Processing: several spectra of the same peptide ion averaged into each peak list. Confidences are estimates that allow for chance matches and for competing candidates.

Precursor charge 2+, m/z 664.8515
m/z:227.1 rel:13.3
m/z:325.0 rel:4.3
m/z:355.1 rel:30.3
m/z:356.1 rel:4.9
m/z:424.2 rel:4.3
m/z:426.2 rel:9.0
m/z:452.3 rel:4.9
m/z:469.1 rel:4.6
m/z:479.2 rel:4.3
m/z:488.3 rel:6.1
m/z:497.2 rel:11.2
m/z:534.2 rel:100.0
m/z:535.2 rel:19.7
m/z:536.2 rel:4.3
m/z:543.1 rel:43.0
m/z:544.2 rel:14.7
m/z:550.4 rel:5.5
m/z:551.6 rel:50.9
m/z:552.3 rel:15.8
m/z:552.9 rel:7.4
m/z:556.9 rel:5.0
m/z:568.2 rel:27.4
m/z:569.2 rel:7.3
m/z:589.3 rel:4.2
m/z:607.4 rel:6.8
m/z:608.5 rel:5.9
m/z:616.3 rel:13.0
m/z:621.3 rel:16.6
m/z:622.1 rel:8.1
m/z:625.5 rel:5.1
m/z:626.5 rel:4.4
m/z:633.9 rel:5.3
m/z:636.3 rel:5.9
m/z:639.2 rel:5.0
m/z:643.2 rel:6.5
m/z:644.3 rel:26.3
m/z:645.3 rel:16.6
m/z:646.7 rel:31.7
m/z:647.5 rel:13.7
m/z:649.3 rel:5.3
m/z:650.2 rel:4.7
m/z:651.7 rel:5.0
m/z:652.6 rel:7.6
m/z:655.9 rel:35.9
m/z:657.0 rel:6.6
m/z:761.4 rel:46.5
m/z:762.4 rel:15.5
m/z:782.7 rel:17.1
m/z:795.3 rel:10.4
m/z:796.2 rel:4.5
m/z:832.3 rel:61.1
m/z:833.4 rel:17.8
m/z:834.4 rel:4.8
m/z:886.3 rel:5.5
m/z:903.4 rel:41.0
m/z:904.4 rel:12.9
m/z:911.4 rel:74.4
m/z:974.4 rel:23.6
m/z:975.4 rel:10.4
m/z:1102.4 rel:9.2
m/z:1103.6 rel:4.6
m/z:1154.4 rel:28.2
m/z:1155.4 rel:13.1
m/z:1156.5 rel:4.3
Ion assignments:
y4 534.2
y7 832.3
y10^2 551.6
y6 761.4
y8 903.4
prec-H2O^2 655.9
b3 355.1
b11 1154.4
b6 568.2
y5-H2O 644.3
y9 974.4
y4 iso1 535.2
y7 iso1 833.4
y6 iso1 762.4
b2 227.1
b11 iso1 1155.4
y11^2 616.3
y8 iso1 904.4
b5 497.2
b8 795.3
y9 iso1 975.4
y10 1102.4
b4 426.2
b6 iso1 569.2
b7-H2O 649.3
b3 iso1 356.1
y8^2 452.3
a5 469.1
y10 iso1 1103.6
b8 iso1 796.2
b5-H2O 479.2
ID: PEQAAAVKPFDR - 0.99
Mods: none
Molecular formula: C59H93N17O18
Cleavages seen: 8 of 11
Organism: Escherichia coli

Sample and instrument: The biological material was derived from Escherichia coli. MS2 fragmentation method: CID. Fragment masses are of low resolution, good to about 0.5 m/z.